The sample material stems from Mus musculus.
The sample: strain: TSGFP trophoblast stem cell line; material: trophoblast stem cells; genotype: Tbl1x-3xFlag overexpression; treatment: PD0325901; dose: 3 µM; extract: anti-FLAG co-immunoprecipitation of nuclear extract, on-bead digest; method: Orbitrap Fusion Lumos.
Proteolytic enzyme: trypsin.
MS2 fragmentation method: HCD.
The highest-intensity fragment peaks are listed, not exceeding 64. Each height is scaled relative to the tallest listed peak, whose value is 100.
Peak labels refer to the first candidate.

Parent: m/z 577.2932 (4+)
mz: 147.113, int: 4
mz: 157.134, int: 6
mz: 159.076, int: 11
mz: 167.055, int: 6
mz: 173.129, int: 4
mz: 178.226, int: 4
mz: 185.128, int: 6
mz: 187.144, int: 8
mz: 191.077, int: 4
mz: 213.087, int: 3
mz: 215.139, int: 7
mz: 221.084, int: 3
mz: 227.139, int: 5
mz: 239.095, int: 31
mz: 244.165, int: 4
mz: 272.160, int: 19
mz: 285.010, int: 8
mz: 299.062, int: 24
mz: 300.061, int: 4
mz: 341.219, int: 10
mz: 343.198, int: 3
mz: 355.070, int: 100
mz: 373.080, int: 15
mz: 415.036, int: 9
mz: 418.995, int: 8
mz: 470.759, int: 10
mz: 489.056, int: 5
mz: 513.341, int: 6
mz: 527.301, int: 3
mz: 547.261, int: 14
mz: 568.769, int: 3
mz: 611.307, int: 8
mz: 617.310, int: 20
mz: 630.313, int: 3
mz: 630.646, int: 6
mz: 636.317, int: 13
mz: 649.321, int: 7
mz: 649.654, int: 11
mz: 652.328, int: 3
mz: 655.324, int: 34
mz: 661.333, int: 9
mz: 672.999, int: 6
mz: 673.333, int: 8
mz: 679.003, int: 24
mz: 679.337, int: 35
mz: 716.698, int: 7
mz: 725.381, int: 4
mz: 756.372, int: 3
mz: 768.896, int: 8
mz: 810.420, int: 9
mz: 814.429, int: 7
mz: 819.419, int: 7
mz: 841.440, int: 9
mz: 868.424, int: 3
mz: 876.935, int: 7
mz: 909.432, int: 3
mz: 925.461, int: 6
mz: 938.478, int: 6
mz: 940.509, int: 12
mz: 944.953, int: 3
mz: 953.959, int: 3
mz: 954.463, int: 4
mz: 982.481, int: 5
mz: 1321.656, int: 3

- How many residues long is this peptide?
  23 amino acid residues.

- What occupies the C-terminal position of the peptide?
  It is lysine (K).

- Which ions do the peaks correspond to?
  y1	147.113
y7	810.420
y8	938.478
y12	1321.656
y12++	661.333
y13++	725.381
y14++	768.896
y15++	819.419
y16++	876.935
y17++	925.461
y17+++	617.310
y18+++	636.317
y19++	982.481
y19+++	655.324
y20+++	679.003
y21+++	716.698
b2	159.076
b3	272.160
b4	343.198
b14++	649.321
y12-H2O++	652.328
y16-NH3++	868.424
b20-H2O++	954.463
a3	244.165
y20+++ iso1	679.337

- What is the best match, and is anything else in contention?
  {"SALAGGPDTSKPQSAQGSERPHK": "99%"}
Probably mixed in: TLVNKEEPPK/2 at m/z 577.82, with b2 215.139, y3 341.219, b7 814.429, y7 841.440, y8 940.509